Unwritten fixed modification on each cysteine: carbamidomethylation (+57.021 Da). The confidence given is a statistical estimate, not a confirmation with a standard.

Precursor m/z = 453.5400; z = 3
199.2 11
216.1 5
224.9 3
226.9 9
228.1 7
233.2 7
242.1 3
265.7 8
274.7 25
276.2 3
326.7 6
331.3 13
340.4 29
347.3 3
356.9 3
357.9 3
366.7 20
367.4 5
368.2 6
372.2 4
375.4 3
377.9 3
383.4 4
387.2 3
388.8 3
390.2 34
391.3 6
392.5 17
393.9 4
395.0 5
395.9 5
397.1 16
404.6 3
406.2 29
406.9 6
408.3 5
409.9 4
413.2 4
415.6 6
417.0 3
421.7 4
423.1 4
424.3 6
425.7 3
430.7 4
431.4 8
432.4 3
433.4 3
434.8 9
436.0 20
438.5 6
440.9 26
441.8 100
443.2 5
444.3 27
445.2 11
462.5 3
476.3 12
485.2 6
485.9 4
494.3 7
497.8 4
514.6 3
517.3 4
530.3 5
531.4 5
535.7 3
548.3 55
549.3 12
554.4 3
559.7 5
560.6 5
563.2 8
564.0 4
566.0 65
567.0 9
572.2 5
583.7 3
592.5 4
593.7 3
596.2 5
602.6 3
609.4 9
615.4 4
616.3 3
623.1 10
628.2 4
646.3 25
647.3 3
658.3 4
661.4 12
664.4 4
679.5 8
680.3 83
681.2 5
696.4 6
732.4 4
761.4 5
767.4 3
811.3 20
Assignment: SKDYDAMSANTR
Certainty: 99%
Monoisotopic mass: 1357.5932 Da
Mass error: +3.6 ppm
Matched intensity: 38%
Bonds covered: 7 of 11
From protein: RuvB-like helicase (Tb04.29M18.640, Q583J3)
Stretches of unproven order: S1-K2, D3-Y4, S8-A9, T11-R12
Explained peaks:
b2	216.1
y5++	274.7
y2	276.2
b3 or y6-H2O++	331.3
y6++	340.4
y7-H2O++	366.7
y3	390.2
y3 iso1	391.3
b7++	406.2
b8-H2O++	440.9
b4-H2O or b9-H2O++	476.3
b4	494.3
y5	548.3
y5 iso1	549.3
b5	609.4
b6	680.3
b6 iso1	681.2
b7	811.3

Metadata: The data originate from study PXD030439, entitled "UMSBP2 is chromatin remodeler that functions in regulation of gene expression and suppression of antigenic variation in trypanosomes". Sample origin: Trypanosoma brucei. Sample details: material: cell lysate; treatment: affinity pull-down with TbUMSBP2 bait; extract: high-salt eluate, SDS-PAGE gel band, tryptic digest. Enzymatic digestion was performed using trypsin. The instrument was LTQ Orbitrap, and the fragmentation method was CID. Expect fragment mass errors of up to 0.5 m/z.